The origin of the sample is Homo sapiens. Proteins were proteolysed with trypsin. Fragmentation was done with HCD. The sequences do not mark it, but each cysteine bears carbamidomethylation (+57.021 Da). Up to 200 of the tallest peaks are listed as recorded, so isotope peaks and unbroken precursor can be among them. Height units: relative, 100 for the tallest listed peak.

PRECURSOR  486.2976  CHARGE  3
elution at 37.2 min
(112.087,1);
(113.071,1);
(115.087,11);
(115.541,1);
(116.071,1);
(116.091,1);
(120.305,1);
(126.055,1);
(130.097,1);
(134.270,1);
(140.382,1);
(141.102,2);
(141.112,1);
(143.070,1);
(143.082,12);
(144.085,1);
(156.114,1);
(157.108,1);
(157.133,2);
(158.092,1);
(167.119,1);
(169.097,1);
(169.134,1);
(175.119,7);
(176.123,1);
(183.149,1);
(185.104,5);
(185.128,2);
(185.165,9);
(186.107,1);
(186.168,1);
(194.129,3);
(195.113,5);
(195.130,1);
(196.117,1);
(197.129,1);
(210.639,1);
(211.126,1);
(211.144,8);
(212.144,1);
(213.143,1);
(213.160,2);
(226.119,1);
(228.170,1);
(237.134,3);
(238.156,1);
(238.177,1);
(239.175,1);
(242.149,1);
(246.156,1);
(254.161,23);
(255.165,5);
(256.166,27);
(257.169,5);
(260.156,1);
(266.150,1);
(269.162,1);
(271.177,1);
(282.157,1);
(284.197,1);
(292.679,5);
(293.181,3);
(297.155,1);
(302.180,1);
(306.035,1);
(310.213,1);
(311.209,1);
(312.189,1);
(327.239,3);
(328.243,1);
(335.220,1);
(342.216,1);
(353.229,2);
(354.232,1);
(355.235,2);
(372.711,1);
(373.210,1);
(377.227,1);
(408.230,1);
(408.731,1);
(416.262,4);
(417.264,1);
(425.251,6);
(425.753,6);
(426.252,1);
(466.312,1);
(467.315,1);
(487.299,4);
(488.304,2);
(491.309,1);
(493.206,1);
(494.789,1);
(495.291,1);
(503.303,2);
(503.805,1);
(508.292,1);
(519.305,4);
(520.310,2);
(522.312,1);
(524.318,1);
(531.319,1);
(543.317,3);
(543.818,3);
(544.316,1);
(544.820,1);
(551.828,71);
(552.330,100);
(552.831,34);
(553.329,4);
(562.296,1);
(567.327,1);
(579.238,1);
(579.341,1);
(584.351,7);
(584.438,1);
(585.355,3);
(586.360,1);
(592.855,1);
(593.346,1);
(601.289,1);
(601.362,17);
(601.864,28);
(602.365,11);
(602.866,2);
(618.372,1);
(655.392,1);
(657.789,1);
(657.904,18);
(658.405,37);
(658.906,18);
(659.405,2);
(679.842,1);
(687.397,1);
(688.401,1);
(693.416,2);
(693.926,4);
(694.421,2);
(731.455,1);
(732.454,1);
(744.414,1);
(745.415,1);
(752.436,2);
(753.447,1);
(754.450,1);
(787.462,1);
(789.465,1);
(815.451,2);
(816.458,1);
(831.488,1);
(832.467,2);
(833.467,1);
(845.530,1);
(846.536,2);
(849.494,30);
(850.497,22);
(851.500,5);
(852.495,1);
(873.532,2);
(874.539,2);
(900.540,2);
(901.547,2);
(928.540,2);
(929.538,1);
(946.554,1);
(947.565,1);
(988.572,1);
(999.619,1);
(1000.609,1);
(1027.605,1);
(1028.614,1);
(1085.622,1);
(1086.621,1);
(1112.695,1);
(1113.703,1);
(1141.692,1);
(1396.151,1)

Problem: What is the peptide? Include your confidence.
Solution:
- AALVPRPPAPAGALR, firm, 99%

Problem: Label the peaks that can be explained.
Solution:
112.09 Imm-R-NH3
115.09 a2
116.09 a2 iso1
141.10 internal PA-CO
143.08 b2
144.09 b2 iso1
157.11 y1-H2O
157.13 internal AL-CO
158.09 y1-NH3
167.12 internal PP-CO
169.10 internal PA
169.13 internal VP-CO
175.12 y1
176.12 y1 iso1
185.13 internal AL
185.17 internal LV-CO
186.17 internal LV-CO iso1
195.11 internal PP
196.12 internal PP iso1
197.13 internal VP
213.16 internal LV
226.12 internal PAG
228.17 a3
238.16 b3-H2O
242.15 internal GAL
254.16 internal PR
255.17 internal PR iso1
256.17 b3
257.17 b3 iso1
266.15 internal PPA
271.18 y2-NH3
284.20 internal ALV
292.68 y6++
293.18 y6++ iso1
297.16 internal APAG
310.21 internal LVP
327.24 a4
328.24 a4 iso1
342.22 y3-NH3
353.23 internal VPR
354.23 internal VPR iso1
355.24 b4
416.26 y4
417.26 y4 iso1
425.25 y9++
425.75 y9++ iso1
426.25 y9++ iso2
466.31 internal LVPR
467.32 internal LVPR iso1
494.79 y10-NH3++
503.30 y10++
503.81 y10++ iso1
519.31 internal PRPPA
520.31 internal PRPPA iso1
543.32 y11-NH3++
543.82 y11-NH3++ iso1
544.32 y11-NH3++ iso2
544.82 y11-NH3++ iso3
551.83 y11++
567.33 y6-NH3
584.35 y6
585.36 y6 iso1
586.36 y6 iso2
592.86 y12-NH3++
601.36 y12++
655.39 y7
657.90 y13++
693.42 y14++
752.44 y8
832.47 y9-NH3
833.47 y9-NH3 iso1
849.49 y9
850.50 y9 iso1
851.50 y9 iso2
873.53 b9
988.57 y10-NH3
1085.62 y11-NH3
1086.62 y11-NH3 iso1

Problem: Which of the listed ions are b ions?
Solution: b2, b3, b4 and b9.

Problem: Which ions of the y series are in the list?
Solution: y1, y4, y6, y7, y8, y9, y10, y11, y12, y13 and y14.

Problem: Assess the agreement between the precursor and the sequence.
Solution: Compared with the calculated m/z (486.2964), the error amounts to +2.4 ppm.